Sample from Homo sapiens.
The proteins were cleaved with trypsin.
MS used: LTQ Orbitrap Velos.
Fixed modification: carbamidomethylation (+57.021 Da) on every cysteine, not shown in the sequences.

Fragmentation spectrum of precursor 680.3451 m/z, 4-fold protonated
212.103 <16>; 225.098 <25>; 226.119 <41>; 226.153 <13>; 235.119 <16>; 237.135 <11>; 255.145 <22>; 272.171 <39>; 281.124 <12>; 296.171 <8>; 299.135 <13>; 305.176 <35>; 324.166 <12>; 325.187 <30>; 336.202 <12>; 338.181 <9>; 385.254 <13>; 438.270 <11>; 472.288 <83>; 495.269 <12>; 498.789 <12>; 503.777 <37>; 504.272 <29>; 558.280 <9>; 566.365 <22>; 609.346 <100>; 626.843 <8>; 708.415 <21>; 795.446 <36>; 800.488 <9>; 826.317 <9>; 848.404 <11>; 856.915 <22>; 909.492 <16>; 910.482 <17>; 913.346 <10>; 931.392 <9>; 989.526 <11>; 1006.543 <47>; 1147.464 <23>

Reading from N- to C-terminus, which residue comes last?
Arginine, i.e. R.

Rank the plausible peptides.
KPQVLPHSHVEEDTDPNSVHSIPR (0.99)

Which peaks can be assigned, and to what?
212.103 internal PN
225.098 internal HS
226.119 internal PQ
226.153 b2
235.119 internal PH
237.135 internal HV
255.145 y2-NH3
272.171 y2
281.124 internal PNS-H2O
296.171 y5-H2O^2
299.135 internal PNS
305.176 y5^2
324.166 internal SHV
325.187 internal PQV
336.202 b3-H2O
338.181 internal HSI
385.254 y3
438.270 internal PQVL
472.288 y4
503.777 y9^2
504.272 b9-NH3^2
558.280 internal PHSHV
566.365 b5
609.346 y5
626.843 b11^2
708.415 y6
795.446 y7
848.404 b15-NH3^2
856.915 b15^2
909.492 y8
1006.543 y9

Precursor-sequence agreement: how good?
The expected m/z is 680.3453, making the error -0.3 ppm.

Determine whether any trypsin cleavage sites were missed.
Zero missed sites.